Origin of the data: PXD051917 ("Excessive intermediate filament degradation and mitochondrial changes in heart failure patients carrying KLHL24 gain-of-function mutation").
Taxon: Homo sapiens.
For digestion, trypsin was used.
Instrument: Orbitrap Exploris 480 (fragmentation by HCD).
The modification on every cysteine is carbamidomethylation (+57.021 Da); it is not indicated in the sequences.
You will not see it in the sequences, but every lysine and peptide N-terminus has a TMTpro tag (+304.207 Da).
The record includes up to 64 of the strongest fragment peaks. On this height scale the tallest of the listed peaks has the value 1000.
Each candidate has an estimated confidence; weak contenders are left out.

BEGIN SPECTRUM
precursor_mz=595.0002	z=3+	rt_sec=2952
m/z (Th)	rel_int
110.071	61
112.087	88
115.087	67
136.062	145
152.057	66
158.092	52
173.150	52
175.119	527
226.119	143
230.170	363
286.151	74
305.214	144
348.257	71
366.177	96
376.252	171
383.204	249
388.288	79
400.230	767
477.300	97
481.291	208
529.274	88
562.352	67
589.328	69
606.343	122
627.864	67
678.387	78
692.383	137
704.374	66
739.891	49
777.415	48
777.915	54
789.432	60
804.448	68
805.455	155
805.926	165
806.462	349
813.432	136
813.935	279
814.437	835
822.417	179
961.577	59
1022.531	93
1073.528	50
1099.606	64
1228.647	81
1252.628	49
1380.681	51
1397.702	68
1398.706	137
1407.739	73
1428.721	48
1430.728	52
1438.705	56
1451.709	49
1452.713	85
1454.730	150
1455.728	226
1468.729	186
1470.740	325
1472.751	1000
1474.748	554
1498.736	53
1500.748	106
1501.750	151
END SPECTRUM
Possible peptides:
1. ATETDKEPQR (high, 99%)
Mods: only the fixed ones
Molecular formula: C63[13C]14H129N17[15N]4O26
Precursor error: +1.1 ppm
Backbone bonds with an ion: 7 of 9
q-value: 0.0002
Species: Homo sapiens
Observed mass: 1781.979 Da
Stretches of unproven order: T4-D5, P8-Q9
Explained peaks:
R-NH3 immonium	112.09
y1-NH3	158.09
y1	175.12
y2-NH3	286.15
intact tag	305.21
a1	348.26
b1	376.25
y3-NH3	383.20
y3	400.23
b2	477.30
y5++	481.29
y4	529.27
y7++	589.33
b3	606.34
b6++	627.86
b7++	692.38
y9++	704.37
b5	822.42
y5	961.58
y9	1407.74